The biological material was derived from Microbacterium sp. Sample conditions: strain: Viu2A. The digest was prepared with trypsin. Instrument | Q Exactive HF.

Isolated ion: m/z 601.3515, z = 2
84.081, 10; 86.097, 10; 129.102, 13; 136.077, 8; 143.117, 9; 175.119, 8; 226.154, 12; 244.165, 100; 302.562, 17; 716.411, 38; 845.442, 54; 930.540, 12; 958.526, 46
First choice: RVFVVDELPK (prob. 90%)
Calculated mass: 1200.6867 Da
Explained intensity: 87%
Bonds covered: 3 of 9
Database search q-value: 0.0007
Precursor neutral mass: 1200.688 Da
Ions assigned: 84.081: imm K-NH3, 86.097: imm L/I, 129.102: y(1)-H2O, 226.154: y(2)-H2O, 244.165: y(2), 716.411: b(6), 845.442: b(7), 930.540: a(8), 958.526: b(8)